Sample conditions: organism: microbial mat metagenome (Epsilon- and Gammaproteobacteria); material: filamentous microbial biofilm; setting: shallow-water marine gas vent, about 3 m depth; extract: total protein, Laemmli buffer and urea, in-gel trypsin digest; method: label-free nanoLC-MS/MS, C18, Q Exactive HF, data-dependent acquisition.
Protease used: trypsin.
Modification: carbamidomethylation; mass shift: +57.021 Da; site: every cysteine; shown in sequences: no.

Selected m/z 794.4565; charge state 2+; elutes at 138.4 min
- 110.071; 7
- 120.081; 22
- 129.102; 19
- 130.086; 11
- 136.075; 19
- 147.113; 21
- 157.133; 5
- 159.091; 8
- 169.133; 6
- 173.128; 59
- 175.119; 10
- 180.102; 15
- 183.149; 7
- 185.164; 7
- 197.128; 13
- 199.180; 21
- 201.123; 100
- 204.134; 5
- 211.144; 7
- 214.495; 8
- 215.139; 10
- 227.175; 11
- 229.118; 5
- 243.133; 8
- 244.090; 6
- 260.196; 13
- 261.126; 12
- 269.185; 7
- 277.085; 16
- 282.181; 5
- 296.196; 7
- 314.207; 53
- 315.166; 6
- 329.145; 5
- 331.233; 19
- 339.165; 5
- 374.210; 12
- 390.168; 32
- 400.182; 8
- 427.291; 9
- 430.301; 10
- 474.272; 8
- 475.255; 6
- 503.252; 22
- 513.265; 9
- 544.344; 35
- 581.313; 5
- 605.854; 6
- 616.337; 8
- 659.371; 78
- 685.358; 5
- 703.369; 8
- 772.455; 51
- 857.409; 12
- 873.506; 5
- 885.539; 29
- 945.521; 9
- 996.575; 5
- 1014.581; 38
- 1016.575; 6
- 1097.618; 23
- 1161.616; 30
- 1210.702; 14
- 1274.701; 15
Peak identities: 147.113 (y1) | 260.196 (y2) | 331.233 (y3) | 430.301 (y4) | 544.344 (y5) | 659.371 (y6) | 772.455 (y7) | 885.539 (y8) | 1014.581 (y9) | 1161.616 (y10) | 581.313 (y10++) | 1274.701 (y11) | 201.123 (b2) | 314.207 (b3) | 427.291 (b4) | 703.369 (b6) | 129.102 (y1-H2O) | 130.086 (y1-NH3) | 996.575 (y9-H2O) | 1097.618 (y10-CH4SO) | 1210.702 (y11-CH4SO) | 296.196 (b3-H2O) | 685.358 (b6-H2O) | 173.128 (a2) | 199.180 (int(II-CO)) | 215.139 (int(EL-CO)) | 227.175 (int(II)) | 229.118 (int(IN[+0.9840])) | 243.133 (int(EL)) | 261.126 (int(IM[+15.9949])) | 277.085 (int(M[+15.9949]E)) | 329.145 (int(N[+0.9840]NV)) | 374.210 (int(IIM[+15.9949])) | 390.168 (int(IM[+15.9949]E)) | 400.182 (int(N[+0.9840]NVA)) | 503.252 (int(IIM[+15.9949]E))
Proposed peptide: TVIIM[+15.9949]ELIN[+0.9840]NVALK
Certainty: high
Mods: oxidation on M5 and deamidation on N9
Chemical formula: C71H126N16O22S
Precursor error: +2.0 ppm
Explained intensity: 78%
Order not fixed by the main ion series: T1-V2